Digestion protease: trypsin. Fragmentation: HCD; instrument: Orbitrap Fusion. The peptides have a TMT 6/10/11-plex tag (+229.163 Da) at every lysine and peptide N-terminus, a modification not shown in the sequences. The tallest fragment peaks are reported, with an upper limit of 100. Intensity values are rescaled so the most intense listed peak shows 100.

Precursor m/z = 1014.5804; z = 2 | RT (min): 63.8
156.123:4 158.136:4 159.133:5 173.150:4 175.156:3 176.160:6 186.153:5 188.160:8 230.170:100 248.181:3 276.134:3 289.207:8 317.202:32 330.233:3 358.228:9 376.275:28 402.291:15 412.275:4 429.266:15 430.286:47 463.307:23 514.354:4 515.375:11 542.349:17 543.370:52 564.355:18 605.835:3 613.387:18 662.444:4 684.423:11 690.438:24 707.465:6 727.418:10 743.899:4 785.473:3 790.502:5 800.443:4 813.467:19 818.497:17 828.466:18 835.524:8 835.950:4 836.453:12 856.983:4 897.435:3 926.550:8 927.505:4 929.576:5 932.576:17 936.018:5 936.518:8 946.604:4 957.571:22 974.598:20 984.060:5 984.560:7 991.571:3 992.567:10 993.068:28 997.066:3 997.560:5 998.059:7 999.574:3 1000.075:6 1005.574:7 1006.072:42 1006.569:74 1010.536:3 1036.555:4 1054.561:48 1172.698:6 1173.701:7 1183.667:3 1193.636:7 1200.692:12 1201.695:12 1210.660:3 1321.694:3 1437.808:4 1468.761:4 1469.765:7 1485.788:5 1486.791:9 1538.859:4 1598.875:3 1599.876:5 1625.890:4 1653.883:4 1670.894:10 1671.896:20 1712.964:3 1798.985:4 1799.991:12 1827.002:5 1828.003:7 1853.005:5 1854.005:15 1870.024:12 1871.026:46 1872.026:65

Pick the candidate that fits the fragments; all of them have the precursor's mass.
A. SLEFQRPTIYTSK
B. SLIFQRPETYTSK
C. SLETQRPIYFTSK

Answer: B
The b and y ions that match come to 7 for A, 17 for B and 6 for C.

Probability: 99%
Ions assigned:
230.170: whole tag
1006.569: p-NH3 2+ 13C
543.370: b3
1054.561: y7
430.286: b2
1006.072: p-NH3 2+
317.202: b1
376.275: y1
690.438: b4
463.307: y2
957.571: b6-NH3
974.598: b6
564.355: y3
828.466: y5
818.497: b5
402.291: a2
1201.695: b8 13C
1200.692: b8
515.375: a3
727.418: y4
1486.791: y10 13C
289.207: a1
1173.701: a8 13C
1005.574: p-H2O 2+
1469.765: y10-NH3 13C
1193.636: y8-NH3
1172.698: a8
790.502: a5
1485.788: y10
1599.876: y11 13C
946.604: a6
1468.761: y10-NH3
1036.555: y7-H2O
412.275: b2-H2O
662.444: a4
1321.694: y9-NH3
1598.875: y11
1210.660: y8
1183.667: b8-NH3
605.835: y8 2+